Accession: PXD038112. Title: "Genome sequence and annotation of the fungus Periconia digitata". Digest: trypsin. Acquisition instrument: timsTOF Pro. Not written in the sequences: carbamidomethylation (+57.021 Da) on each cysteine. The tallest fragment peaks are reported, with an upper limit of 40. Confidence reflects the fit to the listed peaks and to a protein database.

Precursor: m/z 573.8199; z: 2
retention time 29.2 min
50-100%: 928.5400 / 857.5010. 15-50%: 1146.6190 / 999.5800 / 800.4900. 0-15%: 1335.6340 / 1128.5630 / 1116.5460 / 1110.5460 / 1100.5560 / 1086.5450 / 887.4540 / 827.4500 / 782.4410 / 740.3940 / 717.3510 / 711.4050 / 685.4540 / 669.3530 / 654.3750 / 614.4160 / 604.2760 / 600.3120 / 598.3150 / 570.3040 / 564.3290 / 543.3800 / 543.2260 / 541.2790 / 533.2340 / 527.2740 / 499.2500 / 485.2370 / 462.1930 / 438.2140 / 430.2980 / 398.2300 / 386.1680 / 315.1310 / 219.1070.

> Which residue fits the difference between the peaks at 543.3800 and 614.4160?
The gap amounts to 71.0360; the matching residue is alanine (A) at residue mass 71.0371.

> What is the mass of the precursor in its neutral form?
Applying (m/z − 1.00728) × 2 yields 1145.625 Da.

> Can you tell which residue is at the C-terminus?
Lysine (K)

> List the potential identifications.
FAAGDAAIVALK
Chance of being right: 99%
Lower-ranked matches: nothing close

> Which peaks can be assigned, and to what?
219.1070: b2
430.2980: y4
462.1930: b5
533.2340: b6
543.3800: y5
604.2760: b7
614.4160: y6
685.4540: y7
717.3510: b8
800.4900: y8
857.5010: y9
887.4540: b10
928.5400: y10
999.5800: y11

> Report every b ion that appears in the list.
b2, b5, b6, b7, b8 and b10.

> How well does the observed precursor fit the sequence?
The expected m/z is 573.8295, making the error -16.7 ppm.

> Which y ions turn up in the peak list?
y4, y5, y6, y7, y8, y9, y10 and y11.

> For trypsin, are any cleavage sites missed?
Missed sites: 0.